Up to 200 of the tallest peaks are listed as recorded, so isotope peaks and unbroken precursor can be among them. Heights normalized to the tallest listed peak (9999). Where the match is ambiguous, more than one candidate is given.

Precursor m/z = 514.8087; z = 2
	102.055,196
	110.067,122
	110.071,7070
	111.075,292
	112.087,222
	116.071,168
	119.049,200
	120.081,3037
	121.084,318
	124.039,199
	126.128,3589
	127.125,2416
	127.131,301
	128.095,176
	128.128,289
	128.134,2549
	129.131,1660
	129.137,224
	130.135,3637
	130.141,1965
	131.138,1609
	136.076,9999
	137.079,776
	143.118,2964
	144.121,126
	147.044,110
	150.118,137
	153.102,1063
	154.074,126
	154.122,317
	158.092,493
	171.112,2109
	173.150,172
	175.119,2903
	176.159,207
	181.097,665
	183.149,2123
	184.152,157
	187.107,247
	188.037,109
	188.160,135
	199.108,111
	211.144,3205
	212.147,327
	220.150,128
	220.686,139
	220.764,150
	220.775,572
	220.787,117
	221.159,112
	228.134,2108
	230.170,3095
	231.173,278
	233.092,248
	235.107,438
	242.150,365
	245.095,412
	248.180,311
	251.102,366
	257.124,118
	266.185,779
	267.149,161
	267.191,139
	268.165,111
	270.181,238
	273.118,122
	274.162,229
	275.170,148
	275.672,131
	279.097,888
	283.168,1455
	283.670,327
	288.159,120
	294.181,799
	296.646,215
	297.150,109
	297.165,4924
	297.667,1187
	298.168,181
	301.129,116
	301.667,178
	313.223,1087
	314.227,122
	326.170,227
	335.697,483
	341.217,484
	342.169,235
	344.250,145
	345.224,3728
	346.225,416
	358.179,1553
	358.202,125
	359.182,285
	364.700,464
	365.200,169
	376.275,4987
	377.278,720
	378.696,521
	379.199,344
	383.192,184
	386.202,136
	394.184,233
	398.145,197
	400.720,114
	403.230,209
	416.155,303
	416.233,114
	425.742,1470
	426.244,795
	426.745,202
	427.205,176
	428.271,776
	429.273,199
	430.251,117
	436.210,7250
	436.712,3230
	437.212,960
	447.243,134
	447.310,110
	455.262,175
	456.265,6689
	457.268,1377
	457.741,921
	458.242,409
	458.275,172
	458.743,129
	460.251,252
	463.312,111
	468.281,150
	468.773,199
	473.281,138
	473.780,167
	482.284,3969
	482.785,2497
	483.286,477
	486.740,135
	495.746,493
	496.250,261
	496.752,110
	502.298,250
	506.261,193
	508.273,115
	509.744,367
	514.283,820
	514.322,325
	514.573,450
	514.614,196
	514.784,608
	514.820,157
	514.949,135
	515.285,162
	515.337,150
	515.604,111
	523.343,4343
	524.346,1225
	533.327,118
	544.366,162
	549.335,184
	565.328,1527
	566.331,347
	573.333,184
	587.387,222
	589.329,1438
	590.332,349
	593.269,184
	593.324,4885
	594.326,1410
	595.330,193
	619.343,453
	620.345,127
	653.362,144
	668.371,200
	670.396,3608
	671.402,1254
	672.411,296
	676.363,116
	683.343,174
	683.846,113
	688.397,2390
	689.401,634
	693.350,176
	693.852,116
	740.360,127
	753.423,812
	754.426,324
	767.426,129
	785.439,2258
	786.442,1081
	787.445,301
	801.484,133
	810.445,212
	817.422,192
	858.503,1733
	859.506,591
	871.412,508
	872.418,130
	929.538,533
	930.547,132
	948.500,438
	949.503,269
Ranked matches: {"VAGIVSVLDR": 0.99}
Molecular formula: C45H81N13O14
Theoretical neutral mass: 1027.6026 Da
Protein match: Orotate phosphoribosyltransferase (pyrE, A0A6P1ZJH1)
Protein positions: 161-170
Precursor neutral mass: 1027.603 Da
Peaks accounted for:
| m/z | ion |
|---|---|
| 175.119 | y1 |
| 403.230 | y3 |
| 502.298 | y4 |
| 589.329 | y5 |
| 688.397 | y6 |
| 801.484 | y7 |
| 858.503 | y8 |
| 929.538 | y9 |
| 171.112 | b2 |
| 228.134 | b3 |
| 341.217 | b4 |
| 158.092 | y1-NH3 |
| 273.118 | y2-NH3 |
| 386.202 | y3-NH3 |
| 335.697 | y6-H2O++ |
| 456.265 | y9-H2O++ |
| 153.102 | b2-H2O |
| 143.118 | a2 |
| 313.223 | a4 |
| 242.150 | AGI internal |
| 270.181 | GIV internal |
| 112.087 | immonium R-NH3 |
| 126.128 | reporter |
| 127.125 | reporter |
| 127.131 | reporter |
| 128.128 | reporter |
| 128.134 | reporter |
| 129.131 | reporter |
| 129.137 | reporter |
| 130.135 | reporter |
| 130.141 | reporter |
| 131.138 | reporter |
| 144.121 | a2 13C |
| 314.227 | a4 13C |
| 590.332 | y5 13C |
| 689.401 | y6 13C |
| 859.506 | y8 13C |
| 930.547 | y9 13C |

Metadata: Material from Oceanidesulfovibrio marinus was analysed. The peptides come from proteins digested with trypsin. Measured on Q Exactive Plus (HCD).